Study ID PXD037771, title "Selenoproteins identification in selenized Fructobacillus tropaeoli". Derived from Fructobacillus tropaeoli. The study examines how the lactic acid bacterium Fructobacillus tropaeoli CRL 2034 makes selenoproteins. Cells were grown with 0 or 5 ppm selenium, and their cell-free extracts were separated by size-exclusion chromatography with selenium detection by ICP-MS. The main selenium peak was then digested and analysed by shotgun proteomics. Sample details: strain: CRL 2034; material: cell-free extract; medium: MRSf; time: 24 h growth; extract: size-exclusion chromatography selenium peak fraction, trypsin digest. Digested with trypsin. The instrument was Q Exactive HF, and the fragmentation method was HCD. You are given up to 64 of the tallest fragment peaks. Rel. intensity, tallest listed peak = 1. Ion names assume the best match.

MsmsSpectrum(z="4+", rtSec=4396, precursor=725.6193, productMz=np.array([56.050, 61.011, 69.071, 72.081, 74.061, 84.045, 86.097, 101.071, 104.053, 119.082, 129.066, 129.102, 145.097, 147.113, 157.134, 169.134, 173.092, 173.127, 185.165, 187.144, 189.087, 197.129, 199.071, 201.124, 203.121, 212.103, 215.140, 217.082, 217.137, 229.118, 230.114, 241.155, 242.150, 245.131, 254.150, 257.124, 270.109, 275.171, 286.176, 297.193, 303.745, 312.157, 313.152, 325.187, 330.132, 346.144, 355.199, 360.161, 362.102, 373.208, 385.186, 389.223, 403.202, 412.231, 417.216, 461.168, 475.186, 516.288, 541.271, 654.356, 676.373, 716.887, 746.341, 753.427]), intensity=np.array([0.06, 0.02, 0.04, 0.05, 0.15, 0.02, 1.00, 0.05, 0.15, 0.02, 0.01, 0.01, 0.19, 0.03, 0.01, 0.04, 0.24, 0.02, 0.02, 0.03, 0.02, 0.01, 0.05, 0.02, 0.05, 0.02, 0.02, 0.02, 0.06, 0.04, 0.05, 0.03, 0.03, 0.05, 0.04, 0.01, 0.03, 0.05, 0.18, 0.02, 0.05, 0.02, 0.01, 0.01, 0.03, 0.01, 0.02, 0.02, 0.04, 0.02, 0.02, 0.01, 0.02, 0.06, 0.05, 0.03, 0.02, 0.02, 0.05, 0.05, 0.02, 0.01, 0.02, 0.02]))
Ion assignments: 147.113 -> y1, 74.061 -> y1++, 275.171 -> y3, 412.231 -> y4, 541.271 -> y5, 654.356 -> y6, 753.427 -> y7, 676.373 -> y13++, 173.092 -> b2, 286.176 -> b3, 417.216 -> b4, 516.288 -> b5, 746.341 -> b7, 129.102 -> y1-H2O, 201.124 -> y2-NH3, 145.097 -> a2, 389.223 -> a4, 129.066 -> int(AG), 187.144 -> int(TI-CO), 189.087 -> int(DT-CO), 197.129 -> int(TI-H2O), 199.071 -> int(DT-H2O), 212.103 -> int(TQ-H2O), 215.140 -> int(TI), 217.082 -> int(DT), 217.137 -> int(IM-CO), 229.118 -> int(ID), 230.114 -> int(TQ), 242.150 -> int(QL), 245.131 -> int(IM), 257.124 -> int(QGA), 330.132 -> int(VDD), 346.144 -> int(MVD), 360.161 -> int(DMI), 362.102 -> int(DDM), 373.208 -> int(GTIT), 385.186 -> int(QGAQ), 461.168 -> int(MVDD), 475.186 -> int(DDMI), 72.081 -> V immonium, 84.045 -> E-H2O immonium, 86.097 -> L/I immonium, 101.071 -> Q immonium, 104.053 -> M immonium
Match: TAIMVDDMIDTAGTITQGAQLVLEHGAK [high]
Molecular formula: C123H207N33O43S2 | Explained intensity: 85% | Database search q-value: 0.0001 | Organism: Fructobacillus tropaeoli | Observed mass: 2898.448 Da